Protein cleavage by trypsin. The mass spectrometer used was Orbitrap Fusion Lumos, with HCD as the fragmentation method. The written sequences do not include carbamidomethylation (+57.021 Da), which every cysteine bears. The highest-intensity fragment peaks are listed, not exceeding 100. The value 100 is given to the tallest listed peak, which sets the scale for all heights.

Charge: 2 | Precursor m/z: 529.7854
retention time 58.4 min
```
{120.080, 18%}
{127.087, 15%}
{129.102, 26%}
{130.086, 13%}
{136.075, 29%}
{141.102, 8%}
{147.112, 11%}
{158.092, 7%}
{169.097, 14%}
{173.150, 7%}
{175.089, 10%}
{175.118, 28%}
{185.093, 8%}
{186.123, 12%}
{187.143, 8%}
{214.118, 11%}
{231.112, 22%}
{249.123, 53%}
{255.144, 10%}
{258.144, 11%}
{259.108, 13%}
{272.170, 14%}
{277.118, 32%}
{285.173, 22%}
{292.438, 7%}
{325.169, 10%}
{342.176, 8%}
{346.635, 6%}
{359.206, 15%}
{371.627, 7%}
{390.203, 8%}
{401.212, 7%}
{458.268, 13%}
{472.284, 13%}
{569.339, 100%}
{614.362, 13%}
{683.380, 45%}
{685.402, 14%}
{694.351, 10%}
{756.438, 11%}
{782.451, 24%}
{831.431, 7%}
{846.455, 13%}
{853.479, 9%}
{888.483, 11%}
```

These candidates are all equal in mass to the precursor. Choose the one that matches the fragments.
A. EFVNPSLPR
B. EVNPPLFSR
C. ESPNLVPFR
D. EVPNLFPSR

Candidate A: EFVNPSLPR.

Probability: 0.99
Peak identities: [(120.080, "F immonium"), (158.092, "y1-NH3"), (175.118, "y1"), (185.093, "int PS"), (186.123, "int VN-CO"), (214.118, "int VN"), (249.123, "a2"), (255.144, "y2-NH3"), (259.108, "b2-H2O"), (272.170, "y2"), (277.118, "b2"), (285.173, "y5 2+"), (472.284, "y4"), (569.339, "y5"), (683.380, "y6"), (782.451, "y7")]